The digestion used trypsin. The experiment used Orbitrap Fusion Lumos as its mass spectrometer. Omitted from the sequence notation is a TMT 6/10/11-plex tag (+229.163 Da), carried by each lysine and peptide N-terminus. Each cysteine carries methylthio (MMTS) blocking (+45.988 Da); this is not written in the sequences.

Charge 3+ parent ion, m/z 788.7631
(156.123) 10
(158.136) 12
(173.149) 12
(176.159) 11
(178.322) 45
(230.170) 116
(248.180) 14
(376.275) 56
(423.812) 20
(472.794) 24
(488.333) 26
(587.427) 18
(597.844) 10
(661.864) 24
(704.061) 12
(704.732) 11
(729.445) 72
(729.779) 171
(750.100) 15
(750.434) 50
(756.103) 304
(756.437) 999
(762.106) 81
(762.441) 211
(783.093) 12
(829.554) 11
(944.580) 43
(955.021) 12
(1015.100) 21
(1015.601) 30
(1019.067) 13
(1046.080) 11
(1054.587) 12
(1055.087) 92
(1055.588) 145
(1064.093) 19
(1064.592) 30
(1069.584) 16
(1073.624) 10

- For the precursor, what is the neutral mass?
  (m/z − 1.00728) × 3 = 2363.267 Da.

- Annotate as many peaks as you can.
  y1 +K (376.28); y3²⁺ +LK (423.81); y4²⁺ +E (488.33); b1 +K (587.43); b3 +LE (829.55); b4 +D (944.58); b4²⁺ (472.79); b5 +E (1073.62); y7-H3PO4²⁺ (661.86); precursor-H3PO4³⁺ (756.10); precursor-NH3³⁺ (783.09); whole tag (230.17)

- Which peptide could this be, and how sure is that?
  1) KLEDECS[Phospho]ELKK (confidence 99%)

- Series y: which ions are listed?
  y1, y3 and y4.

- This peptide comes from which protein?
  Myosin-2 (Myh2, G3UW82), residues 949 to 959 (not unique: other genes encoding it, 6).

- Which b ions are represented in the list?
  b1, b3, b4 and b5.

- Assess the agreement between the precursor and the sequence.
  m/z (calc) = 788.7624; error = +0.9 ppm.